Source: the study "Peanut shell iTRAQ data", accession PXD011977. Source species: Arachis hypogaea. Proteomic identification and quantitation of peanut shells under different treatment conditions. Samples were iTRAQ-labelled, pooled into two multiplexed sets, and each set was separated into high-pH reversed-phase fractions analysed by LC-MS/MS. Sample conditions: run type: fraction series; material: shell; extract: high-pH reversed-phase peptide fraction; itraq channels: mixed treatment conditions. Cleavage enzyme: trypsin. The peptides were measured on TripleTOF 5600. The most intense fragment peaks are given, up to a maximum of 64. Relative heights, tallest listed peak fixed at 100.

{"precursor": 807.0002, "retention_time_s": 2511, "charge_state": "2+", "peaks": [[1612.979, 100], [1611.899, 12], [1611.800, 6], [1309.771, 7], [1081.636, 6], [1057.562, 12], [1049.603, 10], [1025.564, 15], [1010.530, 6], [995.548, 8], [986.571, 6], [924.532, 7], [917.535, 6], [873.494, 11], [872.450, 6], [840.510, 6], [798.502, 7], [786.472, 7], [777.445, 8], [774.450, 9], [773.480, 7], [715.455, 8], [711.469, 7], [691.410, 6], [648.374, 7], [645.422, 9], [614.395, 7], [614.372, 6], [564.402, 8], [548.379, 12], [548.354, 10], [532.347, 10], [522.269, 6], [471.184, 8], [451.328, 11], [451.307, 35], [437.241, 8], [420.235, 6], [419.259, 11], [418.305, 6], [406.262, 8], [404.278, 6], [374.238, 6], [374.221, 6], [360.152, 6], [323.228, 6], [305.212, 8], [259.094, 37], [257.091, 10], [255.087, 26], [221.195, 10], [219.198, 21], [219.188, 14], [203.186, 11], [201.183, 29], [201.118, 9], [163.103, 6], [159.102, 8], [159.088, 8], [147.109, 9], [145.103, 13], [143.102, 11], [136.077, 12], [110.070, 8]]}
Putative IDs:
  [iTRAQ8plex]-NLLQEFLK[iTRAQ8plex] | 90%
PTMs: an iTRAQ 8-plex tag on the N-terminus and an iTRAQ 8-plex tag on K8; Formula: C61[13C]14H125N17[15N]2O19; Bond coverage: 6 of 7; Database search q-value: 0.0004; Measured neutral mass: 1611.986 Da
Fragment annotation: {"305.212": "whole tag", "419.259": "b1", "532.347": "b2", "564.402": "y2", "645.422": "b3", "711.469": "y3", "773.480": "b4", "840.510": "y4", "1049.603": "b6", "1612.979": "parent"}